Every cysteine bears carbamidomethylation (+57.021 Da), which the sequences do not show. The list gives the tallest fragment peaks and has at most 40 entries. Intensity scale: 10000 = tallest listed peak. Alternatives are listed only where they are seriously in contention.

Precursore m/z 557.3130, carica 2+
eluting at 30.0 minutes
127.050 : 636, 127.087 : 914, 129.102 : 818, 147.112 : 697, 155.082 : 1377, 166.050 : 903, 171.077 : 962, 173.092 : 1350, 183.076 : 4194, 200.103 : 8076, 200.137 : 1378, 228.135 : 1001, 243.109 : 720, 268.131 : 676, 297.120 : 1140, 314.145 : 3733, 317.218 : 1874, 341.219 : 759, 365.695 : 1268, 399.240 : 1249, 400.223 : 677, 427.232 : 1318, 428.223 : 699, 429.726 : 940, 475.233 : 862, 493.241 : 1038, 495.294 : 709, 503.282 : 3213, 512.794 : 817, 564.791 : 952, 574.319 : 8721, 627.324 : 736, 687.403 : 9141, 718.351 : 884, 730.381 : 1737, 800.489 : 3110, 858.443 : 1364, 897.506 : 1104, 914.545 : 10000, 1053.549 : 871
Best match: AQNLIAGEGLK - highly likely, 90%
Modifications: none
Precursor error: -6.8 ppm
Backbone bonds with an ion: 7 of 10
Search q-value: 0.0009
Order not fixed by the main ion series: A1-Q2, G7-E8, G9-L10
Fragment assignments: y1-H2O (129.10), y1 (147.11), b2-NH3 (183.08), b2 (200.10), int NL-CO (200.14), int NL (228.14), int QN (243.11), b3-NH3 (297.12), b3 (314.15), y3 (317.22), int NLI (341.22), b4 (427.23), y5 (503.28), y10-H2O^2 (512.79), y6 (574.32), y7 (687.40), y8 (800.49), y9-NH3 (897.51)

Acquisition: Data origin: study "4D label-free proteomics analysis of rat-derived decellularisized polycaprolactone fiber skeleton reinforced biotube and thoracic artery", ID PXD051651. The sample was obtained from Rattus norvegicus. Decellularized scaffolds trypsin-digested; peptides separated on EASY-nLC 1000 nano-UHPLC, NSI ionization, analysed label-free (4D) on Orbitrap Exploris 480. Recorded for this sample: material: decellularized polycaprolactone fiber reinforced biotube. The protease used was trypsin. Fragmentation by HCD.